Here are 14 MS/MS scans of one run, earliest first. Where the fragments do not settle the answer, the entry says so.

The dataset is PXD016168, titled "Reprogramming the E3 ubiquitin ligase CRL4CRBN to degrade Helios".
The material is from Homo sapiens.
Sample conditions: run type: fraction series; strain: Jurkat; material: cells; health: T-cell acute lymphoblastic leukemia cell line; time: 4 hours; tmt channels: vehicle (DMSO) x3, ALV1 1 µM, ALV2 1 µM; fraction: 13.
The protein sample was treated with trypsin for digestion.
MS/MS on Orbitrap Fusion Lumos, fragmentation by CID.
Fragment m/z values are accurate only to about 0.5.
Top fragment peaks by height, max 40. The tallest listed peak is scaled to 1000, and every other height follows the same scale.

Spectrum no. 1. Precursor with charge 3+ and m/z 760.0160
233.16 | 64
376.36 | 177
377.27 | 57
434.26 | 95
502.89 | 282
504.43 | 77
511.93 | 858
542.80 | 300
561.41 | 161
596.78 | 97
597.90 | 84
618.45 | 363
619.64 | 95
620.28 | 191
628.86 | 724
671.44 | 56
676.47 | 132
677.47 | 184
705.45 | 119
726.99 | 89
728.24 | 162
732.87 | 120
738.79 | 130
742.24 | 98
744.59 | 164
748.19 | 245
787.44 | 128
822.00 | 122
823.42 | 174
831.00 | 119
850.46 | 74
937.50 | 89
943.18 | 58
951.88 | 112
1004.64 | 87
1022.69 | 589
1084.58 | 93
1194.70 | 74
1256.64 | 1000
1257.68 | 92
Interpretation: [TMT6plex]-MGGGGAM[Dioxidation]NM[Oxidation]GDPYGSGGQK[TMT6plex]
Reliability: 80%
Lower-ranked matches: [TMT6plex]-M[Oxidation]GGGGAM[Dioxidation]NMGDPYGSGGQK[TMT6plex] (5%)
Peak identities (best match): 376.36: y1, 377.27: y1 isotope, 504.43: y2, 511.93: y8(2+), 542.80: b9(2+), 561.41: y3, 618.45: y4, 619.64: y4 isotope, 628.86: b11(2+), 671.44: y11(2+), 677.47: b12(2+), 705.45: y5, 728.24: y12(2+), 744.59: y6-H2O, 787.44: b14(2+), 822.00: b15-H2O(2+), 823.42: b7, 831.00: b15(2+), 850.46: b16-H2O(2+), 937.50: b8, 943.18: b18-H2O(2+), 951.88: b18(2+), 1004.64: y8-H2O, 1022.69: y8, 1084.58: b9, 1194.70: y10, 1256.64: b11, 1257.68: b11 isotope

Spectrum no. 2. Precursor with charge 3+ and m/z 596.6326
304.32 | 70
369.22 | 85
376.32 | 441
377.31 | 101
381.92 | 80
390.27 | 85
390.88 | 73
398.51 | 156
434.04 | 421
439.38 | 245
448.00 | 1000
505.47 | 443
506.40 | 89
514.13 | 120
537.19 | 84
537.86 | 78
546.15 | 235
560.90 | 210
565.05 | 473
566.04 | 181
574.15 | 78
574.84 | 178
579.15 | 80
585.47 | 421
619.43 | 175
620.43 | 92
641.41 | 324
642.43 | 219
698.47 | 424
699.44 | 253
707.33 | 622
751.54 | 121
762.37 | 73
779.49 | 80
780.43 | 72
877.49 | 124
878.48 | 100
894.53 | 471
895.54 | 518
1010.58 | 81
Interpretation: [TMT6plex]-GPPC[Carbamidomethyl]GPVN[Deamidated]C[Carbamidomethyl]NEK[TMT6plex]
Reliability: 85%
Lower-ranked matches: [TMT6plex]-GPPC[Carbamidomethyl]GPVNC[Carbamidomethyl]N[Deamidated]EK[TMT6plex] (10%)
Peak identities (best match): 376.32: y1, 377.31: y1 isotope, 390.27: y4(2+), 398.51: b6(2+), 448.00: b7(2+), 505.47: y2 or b8(2+), 546.15: y7(2+), 585.47: b9(2+), 619.43: y3, 620.43: y3 isotope, 641.41: b4, 698.47: b5, 699.44: b5 isotope, 751.54: y11(2+), 762.37: y4-NH3, 779.49: y4, 877.49: y5-NH3, 894.53: y5

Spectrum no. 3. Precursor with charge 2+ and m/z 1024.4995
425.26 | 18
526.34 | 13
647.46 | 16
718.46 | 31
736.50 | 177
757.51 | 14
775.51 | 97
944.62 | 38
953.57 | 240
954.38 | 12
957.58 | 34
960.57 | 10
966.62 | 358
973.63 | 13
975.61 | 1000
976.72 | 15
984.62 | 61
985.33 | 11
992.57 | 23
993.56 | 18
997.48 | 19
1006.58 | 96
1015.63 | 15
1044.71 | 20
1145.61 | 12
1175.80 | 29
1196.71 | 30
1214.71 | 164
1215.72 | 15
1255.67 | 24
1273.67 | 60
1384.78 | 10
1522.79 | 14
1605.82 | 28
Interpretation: [TMT6plex]-TSQTQPTATS[Phospho]PLTSYR
Reliability: 95%
Peak identities: 425.26: y3, 526.34: y4, 647.46: b4, 718.46: y6-H2O, 736.50: y6, 757.51: b5-H2O, 775.51: b5, 973.63: b7, 975.61: parent-H3PO4(2+), 1044.71: b8, 1175.80: y11-H3PO4, 1214.71: b10-H3PO4, 1215.72: b10-H3PO4 isotope, 1255.67: y11-H2O, 1273.67: y11, 1522.79: b12, 1605.82: b13-H2O

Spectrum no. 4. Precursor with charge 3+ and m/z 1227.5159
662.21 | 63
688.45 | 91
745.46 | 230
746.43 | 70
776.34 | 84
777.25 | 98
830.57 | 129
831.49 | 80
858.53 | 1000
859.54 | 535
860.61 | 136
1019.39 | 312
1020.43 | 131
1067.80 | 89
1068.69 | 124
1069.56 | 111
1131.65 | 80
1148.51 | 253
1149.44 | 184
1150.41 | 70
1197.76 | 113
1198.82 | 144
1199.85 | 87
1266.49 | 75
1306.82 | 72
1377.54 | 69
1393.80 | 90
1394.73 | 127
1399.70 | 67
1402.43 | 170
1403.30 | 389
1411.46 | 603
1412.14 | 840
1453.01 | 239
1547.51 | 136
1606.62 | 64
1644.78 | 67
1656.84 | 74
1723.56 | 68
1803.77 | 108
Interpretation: [TMT6plex]-GASAATGIPLESDEDSNDNDNDIENENC[Carbamidomethyl]MHTN at M+2
Reliability: 55%
Lower-ranked matches: [TMT6plex]-GASAATGIPLESDEDSNDNDNDIENEN[Deamidated]C[Carbamidomethyl]MHTN at M+1 (10%); [TMT6plex]-GASAATGIPLESDEDSNDNDN[Deamidated]DIENENC[Carbamidomethyl]MHTN at M+1 (10%); [TMT6plex]-GASAATGIPLESDEDSNDNDNDIEN[Deamidated]ENC[Carbamidomethyl]MHTN at M+1 (5%)
Peak identities (best match): 662.21: y5, 688.45: b6, 745.46: b7, 746.43: b7 isotope, 776.34: y6, 830.57: a8, 858.53: b8, 859.54: b8 isotope, 1019.39: y8, 1020.43: y8 isotope, 1068.69: b10, 1131.65: y19-H2O(2+), 1148.51: y9, 1149.44: y9 isotope, 1197.76: b11, 1399.70: b13, 1411.46: y24(2+), 1723.56: b30(2+)

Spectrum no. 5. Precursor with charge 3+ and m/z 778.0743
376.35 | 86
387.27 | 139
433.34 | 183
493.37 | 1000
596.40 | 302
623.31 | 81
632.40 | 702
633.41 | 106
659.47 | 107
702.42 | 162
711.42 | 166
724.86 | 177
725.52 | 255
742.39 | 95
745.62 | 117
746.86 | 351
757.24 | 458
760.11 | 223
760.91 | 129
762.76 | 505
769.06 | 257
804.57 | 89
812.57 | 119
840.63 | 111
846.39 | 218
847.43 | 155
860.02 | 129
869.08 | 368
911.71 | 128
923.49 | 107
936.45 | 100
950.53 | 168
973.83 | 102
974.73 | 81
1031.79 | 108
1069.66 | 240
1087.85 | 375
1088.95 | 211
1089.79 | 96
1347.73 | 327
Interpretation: [TMT6plex]-WK[TMT6plex]PDYDSAAS[Formyl]EYGK[TMT6plex]
Reliability: 85%
Peak identities: 376.35: y1, 387.27: b2(2+), 433.34: y2, 493.37: b4(2+), 596.40: y3, 632.40: b6(2+), 702.42: b8-H2O(2+), 711.42: b8(2+), 725.52: y4, 745.62: a2, 746.86: b9(2+), 804.57: b10(2+), 840.63: y5, 860.02: b11-H2O(2+), 869.08: b11(2+), 911.71: y6, 1069.66: y8, 1347.73: y10

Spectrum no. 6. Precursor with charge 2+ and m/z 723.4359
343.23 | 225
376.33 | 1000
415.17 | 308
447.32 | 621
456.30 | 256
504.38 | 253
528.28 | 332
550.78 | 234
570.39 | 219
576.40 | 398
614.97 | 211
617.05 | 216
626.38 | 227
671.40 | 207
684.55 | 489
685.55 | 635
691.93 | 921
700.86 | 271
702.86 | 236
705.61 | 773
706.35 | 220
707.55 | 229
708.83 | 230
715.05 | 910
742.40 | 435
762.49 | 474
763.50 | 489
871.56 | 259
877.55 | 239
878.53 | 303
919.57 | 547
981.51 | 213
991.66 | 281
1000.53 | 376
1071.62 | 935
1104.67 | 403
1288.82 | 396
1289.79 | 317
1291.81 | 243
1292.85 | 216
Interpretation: [TMT6plex]-LLLDQ[Deamidated]EQK[TMT6plex]
Reliability: 90%
Lower-ranked matches: [TMT6plex]-LLLDQEQ[Deamidated]K[TMT6plex] (5%)
Peak identities (best match): 343.23: b1, 376.33: y1, 456.30: b2, 504.38: y2, 684.55: b4, 762.49: y4, 877.55: y5

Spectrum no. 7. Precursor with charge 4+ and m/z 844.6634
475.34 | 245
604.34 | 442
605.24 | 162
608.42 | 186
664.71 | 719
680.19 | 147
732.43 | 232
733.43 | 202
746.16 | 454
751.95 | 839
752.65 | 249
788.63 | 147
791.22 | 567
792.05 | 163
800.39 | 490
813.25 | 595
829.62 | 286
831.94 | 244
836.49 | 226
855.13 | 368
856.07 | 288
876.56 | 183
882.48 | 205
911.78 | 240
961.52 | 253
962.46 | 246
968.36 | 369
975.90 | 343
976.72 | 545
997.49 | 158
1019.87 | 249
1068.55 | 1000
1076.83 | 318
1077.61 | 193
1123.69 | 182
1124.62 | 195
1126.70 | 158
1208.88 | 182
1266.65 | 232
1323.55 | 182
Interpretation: [TMT6plex]-FEGEPATHTQ[Deamidated]PGVQLQSNTYDLQESNVR
Reliability: 25%
Lower-ranked matches: [TMT6plex]-FEGEPATHTQPGVQ[Deamidated]LQSNTYDLQESNVR (20%); [TMT6plex]-FEGEPATHTQPGVQLQ[Deamidated]SNTYDLQESNVR (20%); [TMT6plex]-FEGEPATHTQPGVQLQSN[Deamidated]TYDLQESNVR (10%)
Peak identities (best match): 475.34: y4, 604.34: y5, 605.24: y5 isotope, 664.71: b10(2+), 732.43: y6, 961.52: b7, 975.90: y17(2+) or b16(2+), 1019.87: b17(2+), 1076.83: b18(2+), 1123.69: y9, 1208.88: b20(2+)

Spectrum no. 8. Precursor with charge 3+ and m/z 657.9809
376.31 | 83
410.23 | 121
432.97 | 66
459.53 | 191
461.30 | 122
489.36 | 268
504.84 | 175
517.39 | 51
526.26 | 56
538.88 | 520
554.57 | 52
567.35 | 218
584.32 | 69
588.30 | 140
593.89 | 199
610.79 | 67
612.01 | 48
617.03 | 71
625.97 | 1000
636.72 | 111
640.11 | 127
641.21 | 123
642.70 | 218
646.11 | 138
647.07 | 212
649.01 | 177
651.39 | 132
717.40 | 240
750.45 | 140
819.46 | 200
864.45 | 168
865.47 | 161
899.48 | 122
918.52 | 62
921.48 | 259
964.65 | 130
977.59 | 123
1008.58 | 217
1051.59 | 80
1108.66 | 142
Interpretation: [TMT6plex]-YEEVS[Formyl]VSGFEEFHR
Reliability: 85%
Peak identities: 432.97: y6(2+), 461.30: y7(2+), 504.84: y8(2+), 517.39: b7-H2O(2+), 526.26: b7(2+), 554.57: y9(2+), 588.30: y4, 651.39: b3, 717.40: y5, 750.45: b4, 864.45: y6, 899.48: b13(2+), 921.48: y7, 964.65: b6, 1008.58: y8, 1051.59: b7, 1108.66: b8

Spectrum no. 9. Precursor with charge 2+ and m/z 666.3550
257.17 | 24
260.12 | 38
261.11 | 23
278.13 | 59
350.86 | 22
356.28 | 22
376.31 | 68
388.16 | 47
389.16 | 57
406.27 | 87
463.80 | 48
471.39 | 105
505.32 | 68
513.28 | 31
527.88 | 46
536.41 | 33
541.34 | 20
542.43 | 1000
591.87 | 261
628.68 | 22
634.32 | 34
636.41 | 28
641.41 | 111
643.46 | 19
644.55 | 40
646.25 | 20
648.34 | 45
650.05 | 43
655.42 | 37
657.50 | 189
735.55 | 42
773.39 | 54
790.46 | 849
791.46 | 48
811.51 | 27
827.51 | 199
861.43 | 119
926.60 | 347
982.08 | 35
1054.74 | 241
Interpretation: [TMT6plex]-QLAPGMVQQM
Reliability: 99%
Peak identities: 260.12: y2-H2O, 278.13: y2, 388.16: y3-H2O, 389.16: y3-NH3, 406.27: y3, 471.39: b2, 505.32: y4, 542.43: b3, 636.41: y5, 657.50: parent-H2O(2+), 773.39: y7-NH3, 790.46: y7, 791.46: y7 isotope, 827.51: b6, 861.43: y8, 926.60: b7, 1054.74: b8

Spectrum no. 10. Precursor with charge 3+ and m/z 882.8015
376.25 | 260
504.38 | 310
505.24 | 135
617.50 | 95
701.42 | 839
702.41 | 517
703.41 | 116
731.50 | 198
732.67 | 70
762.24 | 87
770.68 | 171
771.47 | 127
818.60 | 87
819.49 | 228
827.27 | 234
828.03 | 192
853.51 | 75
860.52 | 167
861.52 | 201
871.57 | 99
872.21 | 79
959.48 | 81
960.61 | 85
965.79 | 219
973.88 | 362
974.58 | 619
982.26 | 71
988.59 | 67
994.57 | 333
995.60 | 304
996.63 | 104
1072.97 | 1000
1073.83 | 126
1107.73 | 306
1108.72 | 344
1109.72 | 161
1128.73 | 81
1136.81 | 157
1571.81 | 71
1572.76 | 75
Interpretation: [TMT6plex]-DWSNGAVLQASSQLSR[Dimethyl]GSATTPR
Reliability: 35%
Peak identities: 860.52: b6, 959.48: b7, 960.61: y9, 1072.97: b8, 1128.73: b20-H2O(2+)

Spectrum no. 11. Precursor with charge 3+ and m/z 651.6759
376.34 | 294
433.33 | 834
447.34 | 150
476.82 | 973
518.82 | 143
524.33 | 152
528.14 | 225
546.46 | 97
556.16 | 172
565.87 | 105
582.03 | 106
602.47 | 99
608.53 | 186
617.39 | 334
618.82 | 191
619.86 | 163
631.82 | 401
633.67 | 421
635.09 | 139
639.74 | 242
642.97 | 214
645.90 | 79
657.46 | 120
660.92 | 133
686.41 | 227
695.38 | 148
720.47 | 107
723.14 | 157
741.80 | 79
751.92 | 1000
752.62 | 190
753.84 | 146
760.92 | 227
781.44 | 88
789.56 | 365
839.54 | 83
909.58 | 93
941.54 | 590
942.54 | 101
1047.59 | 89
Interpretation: [TMT6plex]-C[Carbamidomethyl]TELN[Deamidated]QAWSSLGK[TMT6plex]
Reliability: 70%
Lower-ranked matches: [TMT6plex]-C[Carbamidomethyl]TELNQ[Deamidated]AWSSLGK[TMT6plex] (25%)
Peak identities (best match): 376.34: y1, 433.33: y2, 524.33: b7(2+), 546.46: y3, 608.53: b8-H2O(2+), 617.39: b8(2+), 633.67: y4, 645.90: parent-H2O(3+), 660.92: b9(2+), 695.38: b10-H2O(2+), 720.47: y5, 751.92: b11-H2O(2+), 760.92: b11(2+), 789.56: b12(2+), 1047.59: b7

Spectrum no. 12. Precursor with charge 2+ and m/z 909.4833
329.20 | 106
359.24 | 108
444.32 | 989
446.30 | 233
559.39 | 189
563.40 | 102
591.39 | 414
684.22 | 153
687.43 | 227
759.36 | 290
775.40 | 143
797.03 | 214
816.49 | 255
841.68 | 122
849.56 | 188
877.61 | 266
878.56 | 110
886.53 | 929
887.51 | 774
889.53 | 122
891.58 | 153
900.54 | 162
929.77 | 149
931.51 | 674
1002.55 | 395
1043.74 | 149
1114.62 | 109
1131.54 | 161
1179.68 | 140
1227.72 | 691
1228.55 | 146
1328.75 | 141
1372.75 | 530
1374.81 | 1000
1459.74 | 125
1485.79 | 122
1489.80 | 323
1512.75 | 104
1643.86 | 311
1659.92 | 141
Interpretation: [TMT6plex]-VDFPQDQLT[Formyl]ALTGR
Reliability: 85%
Peak identities: 329.20: b1, 444.32: b2, 446.30: y4, 563.40: a3, 591.39: b3, 759.36: y7, 816.49: b5, 887.51: y8, 900.54: parent-H2O(2+), 931.51: b6, 1002.55: y9, 1227.72: y11, 1228.55: y11 isotope, 1372.75: b10, 1374.81: y12, 1485.79: b11, 1489.80: y13, 1643.86: b13

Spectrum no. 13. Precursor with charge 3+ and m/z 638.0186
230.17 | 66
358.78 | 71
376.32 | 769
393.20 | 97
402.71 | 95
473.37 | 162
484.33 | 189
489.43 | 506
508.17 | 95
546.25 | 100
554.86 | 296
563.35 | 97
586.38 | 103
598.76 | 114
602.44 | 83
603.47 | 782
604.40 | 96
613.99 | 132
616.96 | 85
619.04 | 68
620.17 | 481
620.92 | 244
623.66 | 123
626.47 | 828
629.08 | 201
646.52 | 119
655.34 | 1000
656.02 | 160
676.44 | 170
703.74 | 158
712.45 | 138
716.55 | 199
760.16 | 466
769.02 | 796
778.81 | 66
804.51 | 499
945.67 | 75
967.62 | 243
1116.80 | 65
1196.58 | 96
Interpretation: [TMT6plex]-WM[Oxidation]IQYNN[Deamidated]LNLK[TMT6plex]
Reliability: 60%
Lower-ranked matches: [TMT6plex]-WM[Oxidation]IQYN[Deamidated]NLNLK[TMT6plex] (40%)
Peak identities (best match): 358.78: y4(2+), 376.32: y1, 473.37: y6(2+), 484.33: b5(2+), 489.43: y2, 554.86: y7(2+), 563.35: b2, 586.38: y3-NH3, 598.76: b7(2+), 603.47: y3, 604.40: y3 isotope, 619.04: y8(2+), 646.52: b8-H2O(2+), 655.34: b8(2+), 676.44: b3, 712.45: b9(2+), 716.55: y4, 760.16: b10-H2O(2+), 769.02: b10(2+), 804.51: b4, 945.67: y6, 967.62: b5, 1196.58: b7

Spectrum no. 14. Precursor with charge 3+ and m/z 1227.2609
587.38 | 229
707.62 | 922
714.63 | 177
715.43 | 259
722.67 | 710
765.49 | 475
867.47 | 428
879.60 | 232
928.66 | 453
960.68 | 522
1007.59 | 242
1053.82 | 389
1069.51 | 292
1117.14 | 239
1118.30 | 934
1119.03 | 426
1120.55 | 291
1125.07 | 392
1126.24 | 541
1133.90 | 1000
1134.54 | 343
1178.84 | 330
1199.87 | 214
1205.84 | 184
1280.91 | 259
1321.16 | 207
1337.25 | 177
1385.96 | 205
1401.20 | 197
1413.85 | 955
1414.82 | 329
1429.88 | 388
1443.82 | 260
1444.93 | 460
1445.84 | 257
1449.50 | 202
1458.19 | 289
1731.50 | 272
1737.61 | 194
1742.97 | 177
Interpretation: [TMT6plex]-K[TMT6plex]PEDWDEEMDGEW[Dioxidation]EPPVIQNPEYK[TMT6plex]
Reliability: 40%
Peak identities: 587.38: b1, 707.62: y10(2+), 765.49: y4, 867.47: b10(2+), 879.60: y5, 928.66: b4, 960.68: b12(2+), 1007.59: y6, 1069.51: b13(2+), 1120.55: y7, 1125.07: b14-H2O(2+), 1133.90: b14(2+), 1280.91: b17(2+), 1337.25: b18(2+), 1401.20: b19(2+), 1413.85: y10, 1414.82: y10 isotope, 1449.50: b20-H2O(2+), 1458.19: b20(2+), 1742.97: y12-H2O